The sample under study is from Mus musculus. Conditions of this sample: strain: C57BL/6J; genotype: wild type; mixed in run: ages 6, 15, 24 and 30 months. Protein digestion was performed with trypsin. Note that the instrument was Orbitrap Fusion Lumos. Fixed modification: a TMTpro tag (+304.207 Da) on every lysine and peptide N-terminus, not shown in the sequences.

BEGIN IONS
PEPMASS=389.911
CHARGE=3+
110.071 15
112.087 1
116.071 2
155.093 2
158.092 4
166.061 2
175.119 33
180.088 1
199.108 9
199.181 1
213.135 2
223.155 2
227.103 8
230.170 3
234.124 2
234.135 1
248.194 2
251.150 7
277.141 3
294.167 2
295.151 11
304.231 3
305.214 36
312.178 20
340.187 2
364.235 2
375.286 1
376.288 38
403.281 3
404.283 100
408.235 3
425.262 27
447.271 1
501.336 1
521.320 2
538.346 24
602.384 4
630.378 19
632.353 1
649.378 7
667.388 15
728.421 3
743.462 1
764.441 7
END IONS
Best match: VPELLHR
Est. probability: 0.99
Lower-ranked matches: none found
Intensity explained: 93%; Backbone bonds with an ion: 6 of 6; Residues whose order the peaks leave open: none
Peak identities: {"110.07": "immonium H", "112.09": "immonium R-17", "158.09": "y1-17", "175.12": "y1", "199.11": "internal-PE-28", "213.14": "y3^2", "223.16": "internal-LH-28", "227.10": "internal-PE", "251.15": "internal-LH", "294.17": "y2-18", "295.15": "y2-17", "305.21": "intact tag", "312.18": "y2", "340.19": "internal-PEL", "364.24": "internal-LLH", "376.29": "a1", "404.28": "b1", "408.24": "y3-17", "425.26": "y3", "501.34": "b2", "521.32": "y4-17", "538.35": "y4", "602.38": "a3", "630.38": "b3", "649.38": "y5-18", "667.39": "y5", "743.46": "b4", "764.44": "y6"}